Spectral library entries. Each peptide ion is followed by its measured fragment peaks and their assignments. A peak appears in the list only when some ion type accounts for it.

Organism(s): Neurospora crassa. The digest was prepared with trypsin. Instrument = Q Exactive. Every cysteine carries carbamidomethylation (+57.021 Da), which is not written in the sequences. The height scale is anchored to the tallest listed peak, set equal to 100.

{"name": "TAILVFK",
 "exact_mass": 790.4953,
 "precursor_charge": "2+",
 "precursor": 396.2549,
 "mz": [145.097,294.181,120.081,173.092,147.113,129.102,393.250,227.175,506.335,130.086,619.417,199.181,276.171,155.081,298.212,213.160,185.128,326.243,157.134,690.456,286.175,185.165,268.166],
 "intensity": [100,63,46,40,35,32,29,29,22,19,18,15,12,12,11,10,9,9,8,8,6,6,5],
 "assignment": ["a2","y2","F immonium","b2","y1","y1-18","y3","int(IL)","y4","y1-17","y5","int(IL-28)","y2-18","b2-18","int(AIL)","int(LV)","int(AI)","int(ILV)","int(AI-28)","y6","b3","int(LV-28)","b3-18"]}
How sure: 0.99

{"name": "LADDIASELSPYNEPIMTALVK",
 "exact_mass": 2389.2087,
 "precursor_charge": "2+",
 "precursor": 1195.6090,
 "mz": [415.182,1375.739,872.525,185.129,302.097,500.274,300.155,504.207,387.190,1462.763,344.146,531.350,662.388,147.113,129.102,815.370,714.346,157.134,510.255,401.202,136.076,528.265,797.358,668.317,1115.597,397.169,375.165,246.182,430.303],
 "intensity": [100,53,49,41,34,34,30,29,23,23,22,22,20,18,18,16,15,15,15,14,14,14,13,13,12,12,12,12,11],
 "assignment": ["b4","y12","y8","b2","int(ADD)","a5","b3","int(PYNE)","a4","y13","int(DDI)","y5","y6","y1","y1-18","b8","int(PYNEPI)","a2","b5-18","int(IASE)","Y immonium","b5","b8-18","b7-18","y10","b4-18","int(PYN)","y2","y4"]}
How sure: 0.99

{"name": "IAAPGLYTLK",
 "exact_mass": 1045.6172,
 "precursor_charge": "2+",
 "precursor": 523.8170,
 "mz": [185.128,157.133,136.076,791.467,396.236,129.102,694.413,147.113,268.165,155.081,361.244,130.086,431.228,862.500,141.102,260.197,143.118,933.542,637.394,532.276,256.165,215.138,197.128,645.362,226.118,169.097,187.145,435.224,171.113,127.087],
 "intensity": [100,56,52,39,36,29,28,23,22,17,15,13,11,10,10,9,8,7,7,7,7,5,4,4,4,4,4,3,3,3],
 "assignment": ["b2","a2","Y immonium","y7","y7(2+)","y1-18","y6","y1","int(PGL)","int(PG)","y3","y1-17","int(PGLY)","y8","int(AP-28)","y2","int(GL-28)","y9","y5","int(PGLYT)","b3","int(TL)","int(TL-18)","int(PGLYTL)","int(APG)","int(AP)","int(TL-28)","int(GLYT)","int(GL)","int(PG-28)"]}
How sure: 0.99